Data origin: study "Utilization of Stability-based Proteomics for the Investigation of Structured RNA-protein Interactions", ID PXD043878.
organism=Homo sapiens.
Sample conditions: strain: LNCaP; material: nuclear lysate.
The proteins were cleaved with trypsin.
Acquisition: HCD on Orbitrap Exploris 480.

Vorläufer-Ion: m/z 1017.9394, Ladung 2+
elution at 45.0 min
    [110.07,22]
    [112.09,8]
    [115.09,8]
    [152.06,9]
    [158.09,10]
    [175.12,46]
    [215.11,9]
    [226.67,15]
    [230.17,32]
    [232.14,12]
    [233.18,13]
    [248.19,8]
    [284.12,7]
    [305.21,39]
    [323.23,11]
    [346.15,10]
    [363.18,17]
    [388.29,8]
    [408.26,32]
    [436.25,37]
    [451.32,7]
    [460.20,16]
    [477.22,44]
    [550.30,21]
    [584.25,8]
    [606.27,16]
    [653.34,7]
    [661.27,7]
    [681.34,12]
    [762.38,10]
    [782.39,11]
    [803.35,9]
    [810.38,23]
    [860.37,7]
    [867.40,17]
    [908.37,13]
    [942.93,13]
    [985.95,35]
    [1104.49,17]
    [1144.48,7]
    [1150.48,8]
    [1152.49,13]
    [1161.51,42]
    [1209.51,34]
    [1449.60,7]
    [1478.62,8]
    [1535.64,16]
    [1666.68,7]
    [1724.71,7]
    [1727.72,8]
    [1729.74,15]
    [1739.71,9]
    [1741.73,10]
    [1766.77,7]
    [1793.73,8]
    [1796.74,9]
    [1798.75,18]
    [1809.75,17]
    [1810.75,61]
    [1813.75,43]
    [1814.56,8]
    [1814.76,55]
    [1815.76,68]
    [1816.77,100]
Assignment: (+304.21)-MGGMEGPFGGGM(+15.99)ENMGR, 0.80; else (+304.21)-MGGM(+15.99)EGPFGGGMENMGR, 0.15
Too few site-determining ions to place the modification firmly.
Observed mass: 2033.864 Da
Interpreted peaks under the best match: [(112.09, "immonium R-NH3"), (158.09, "y1-NH3"), (175.12, "y1"), (215.11, "y2-NH3"), (232.14, "y2"), (284.12, "int(EGP)"), (305.21, "intact tag"), (346.15, "y3-NH3"), (363.18, "y3"), (408.26, "a1"), (436.25, "b1"), (460.20, "y4-NH3"), (477.22, "y4"), (550.30, "b3"), (606.27, "y5"), (653.34, "a4"), (681.34, "b4"), (782.39, "a5"), (803.35, "y8-CH4SO"), (810.38, "b5"), (860.37, "y9-CH4SO"), (867.40, "b6"), (985.95, "precursor-CH4SO²⁺"), (1104.49, "y11-CH4SO"), (1150.48, "y11-H2O"), (1161.51, "y12-CH4SO"), (1478.62, "y15-CH4SO"), (1535.64, "y16-CH4SO")]